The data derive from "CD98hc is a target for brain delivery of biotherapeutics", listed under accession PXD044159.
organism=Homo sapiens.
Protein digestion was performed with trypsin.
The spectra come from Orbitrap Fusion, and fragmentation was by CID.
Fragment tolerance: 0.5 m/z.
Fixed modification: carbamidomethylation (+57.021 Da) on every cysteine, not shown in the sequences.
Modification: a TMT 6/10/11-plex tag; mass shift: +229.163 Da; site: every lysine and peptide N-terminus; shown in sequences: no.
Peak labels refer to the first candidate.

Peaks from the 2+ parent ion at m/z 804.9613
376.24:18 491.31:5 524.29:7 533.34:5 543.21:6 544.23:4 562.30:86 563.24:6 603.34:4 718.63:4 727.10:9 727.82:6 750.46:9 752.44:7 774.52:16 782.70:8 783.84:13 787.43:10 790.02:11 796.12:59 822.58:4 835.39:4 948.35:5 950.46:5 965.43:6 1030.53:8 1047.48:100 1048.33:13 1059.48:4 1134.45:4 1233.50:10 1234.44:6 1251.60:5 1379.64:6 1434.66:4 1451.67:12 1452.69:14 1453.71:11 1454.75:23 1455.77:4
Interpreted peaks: 1047.48 (b7); 562.30 (y3); 796.12 (p-H2O(2+)); 376.24 (y1); 774.52 (y5); 1048.33 (b7 isotope); 1233.50 (b9); 1030.53 (b7-NH3); 524.29 (b7(2+)); 1234.44 (b9 isotope); 563.24 (y3 isotope); 948.35 (y7); 533.34 (b2); 1134.45 (b8); 1059.48 (y8-NH3); 835.39 (b5)
Ranking: {"FRQSSPDSVK": "98%"}
Elemental formula: C65[13C]8H119N17[15N]2O21
Mass error: +2.7 ppm
Matched intensity: 65%
Protein match: Collagen alpha-3(VI) chain (COL6A3, P12111)
Residues: 1937-1946
Taxon: Homo sapiens
Observed mass: 1607.908 Da
Residues whose order the peaks leave open: F1-R2, P6-D7